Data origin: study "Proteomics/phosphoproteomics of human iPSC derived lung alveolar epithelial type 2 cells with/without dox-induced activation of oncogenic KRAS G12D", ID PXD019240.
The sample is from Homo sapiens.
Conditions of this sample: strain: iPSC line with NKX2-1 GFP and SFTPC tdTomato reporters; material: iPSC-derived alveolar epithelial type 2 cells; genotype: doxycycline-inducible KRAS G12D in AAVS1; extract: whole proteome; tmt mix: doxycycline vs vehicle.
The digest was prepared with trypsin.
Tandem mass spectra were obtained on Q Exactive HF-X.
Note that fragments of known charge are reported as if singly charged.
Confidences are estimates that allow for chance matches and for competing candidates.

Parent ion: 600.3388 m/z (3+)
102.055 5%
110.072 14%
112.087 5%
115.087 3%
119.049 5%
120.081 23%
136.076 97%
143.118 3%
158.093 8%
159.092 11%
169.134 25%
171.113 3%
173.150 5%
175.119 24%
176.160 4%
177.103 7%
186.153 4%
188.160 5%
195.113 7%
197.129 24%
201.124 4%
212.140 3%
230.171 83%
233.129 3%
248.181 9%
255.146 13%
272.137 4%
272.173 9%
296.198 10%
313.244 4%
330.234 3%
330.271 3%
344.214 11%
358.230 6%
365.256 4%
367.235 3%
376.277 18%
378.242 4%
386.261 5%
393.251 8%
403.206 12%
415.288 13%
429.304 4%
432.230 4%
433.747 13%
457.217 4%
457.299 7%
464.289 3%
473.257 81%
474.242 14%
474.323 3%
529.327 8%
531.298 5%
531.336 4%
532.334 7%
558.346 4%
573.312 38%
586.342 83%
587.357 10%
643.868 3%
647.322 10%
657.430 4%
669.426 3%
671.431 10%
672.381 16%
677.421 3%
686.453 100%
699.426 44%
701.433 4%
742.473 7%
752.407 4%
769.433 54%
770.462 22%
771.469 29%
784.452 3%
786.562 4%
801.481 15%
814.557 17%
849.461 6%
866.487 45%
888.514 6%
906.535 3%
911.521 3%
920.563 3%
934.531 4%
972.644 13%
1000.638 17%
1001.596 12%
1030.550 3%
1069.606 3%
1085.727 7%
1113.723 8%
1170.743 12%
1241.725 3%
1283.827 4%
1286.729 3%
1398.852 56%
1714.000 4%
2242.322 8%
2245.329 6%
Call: (+229.16)-GADILAYPPVVAGGNR
Assignment confidence: 0.99
Precursor mass error: +0.3 ppm
Backbone bonds with an ion: 12 of 15
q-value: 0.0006
Species: Homo sapiens
Order not fixed by the main ion series: G1-A2, G13-N15
Fragment ions:
* 175.12 = y1
* 403.21 = y4
* 474.24 = y5
* 573.31 = y6
* 672.38 = y7
* 769.43 = y8
* 866.49 = y9
* 433.75 = y9 2+
* 358.23 = b2
* 473.26 = b3
* 586.34 = b4
* 699.43 = b5
* 770.46 = b6
* 158.09 = y1-NH3
* 272.14 = y2-NH3
* 457.22 = y5-NH3
* 752.41 = y8-NH3
* 849.46 = y9-NH3
* 330.23 = a2
* 558.35 = a4
* 671.43 = a5
* 742.47 = a6
* 143.12 = internal VA-CO
* 169.13 = internal PV-CO
* 171.11 = internal VA
* 195.11 = internal PP
* 197.13 = internal PV
* 296.20 = internal PVV
* 367.24 = internal PVVA
* 393.25 = internal PPVV
* 464.29 = internal PPVVA
* 112.09 = R-NH3 immonium
* 136.08 = Y immonium
* 230.17 = whole tag